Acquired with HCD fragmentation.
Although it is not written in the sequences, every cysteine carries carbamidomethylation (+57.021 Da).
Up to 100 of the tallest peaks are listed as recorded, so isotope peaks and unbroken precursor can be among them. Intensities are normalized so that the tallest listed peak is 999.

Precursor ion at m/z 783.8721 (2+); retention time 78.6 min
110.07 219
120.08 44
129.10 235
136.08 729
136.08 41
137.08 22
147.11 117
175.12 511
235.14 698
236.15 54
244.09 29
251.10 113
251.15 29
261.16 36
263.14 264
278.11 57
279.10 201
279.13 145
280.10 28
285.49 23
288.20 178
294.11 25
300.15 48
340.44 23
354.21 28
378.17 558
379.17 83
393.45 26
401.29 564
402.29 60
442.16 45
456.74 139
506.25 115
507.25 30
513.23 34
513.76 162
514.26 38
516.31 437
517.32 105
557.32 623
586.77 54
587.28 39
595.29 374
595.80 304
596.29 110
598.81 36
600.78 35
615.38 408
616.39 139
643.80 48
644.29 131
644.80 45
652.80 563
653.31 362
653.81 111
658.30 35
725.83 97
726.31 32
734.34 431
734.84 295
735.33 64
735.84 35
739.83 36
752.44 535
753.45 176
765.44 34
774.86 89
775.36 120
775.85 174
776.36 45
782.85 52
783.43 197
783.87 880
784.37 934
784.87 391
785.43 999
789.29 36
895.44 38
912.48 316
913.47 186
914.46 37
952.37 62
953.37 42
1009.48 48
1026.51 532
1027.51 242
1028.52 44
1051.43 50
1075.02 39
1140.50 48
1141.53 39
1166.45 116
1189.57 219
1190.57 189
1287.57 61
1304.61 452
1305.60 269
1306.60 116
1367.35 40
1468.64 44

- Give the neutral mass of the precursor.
  1565.730 Da, obtained as 2 × (m/z − 1.00728).

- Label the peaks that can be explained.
  precursor²⁺ iso1 (784.37); precursor²⁺ (783.87); Imm-Y (136.08); a2 (235.14); y3 (401.29); y10²⁺ (652.80); b3 (378.17); y6 (752.44); y8 (1026.51); y1 (175.12); y10 (1304.61); y4 (516.31); y11²⁺ (734.34); y5 (615.38); precursor²⁺ iso2 (784.87); y9²⁺ (595.29); y10²⁺ iso1 (653.31); y7 (912.48); y9²⁺ iso1 (595.80); y11²⁺ iso1 (734.84); y10 iso1 (1305.60); b2 (263.14); y8 iso1 (1027.51); y9 (1189.57); Imm-H (110.07); internal YD (279.10); y9 iso1 (1190.57); y2 (288.20); y6 iso1 (753.45); precursor-NH3²⁺ iso1 (775.85); y8²⁺ (513.76); y7²⁺ (456.74); y5 iso1 (616.39); y10-NH3²⁺ (644.29); precursor-NH3²⁺ (775.36); b9 (1166.45); y10 iso2 (1306.60); internal YD-CO (251.10); y10²⁺ iso2 (653.81); y9²⁺ iso2 (596.29); y4 iso1 (517.32); y11-NH3²⁺ (725.83); b3 iso1 (379.17); y11²⁺ iso2 (735.33); b7 (952.37); y10-NH3 (1287.57); y3 iso1 (402.29); internal YN (278.11); y9-NH3²⁺ (586.77); a2 iso1 (236.15); b8 (1051.43); y8-NH3 (1009.48); y10-H2O²⁺ (643.80); precursor-NH3²⁺ iso2 (776.36); y10-NH3²⁺ iso1 (644.80); y8 iso2 (1028.52); b7 iso1 (953.37); y7-NH3 (895.44); y8²⁺ iso1 (514.26); y11²⁺ iso3 (735.84); internal YD iso1 (280.10); Imm-Y iso1 (137.08)

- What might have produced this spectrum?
  VYDYNCHVDLIR
Estimated confidence: 99%
Lower-ranked matches: none

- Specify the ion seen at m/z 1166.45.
  m/z 1166.45 represents b9, namely the first 9 residues (VYDYNCHVD), charge 1+.

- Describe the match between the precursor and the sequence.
  theoretical_mz=783.8721; error=0.0 ppm.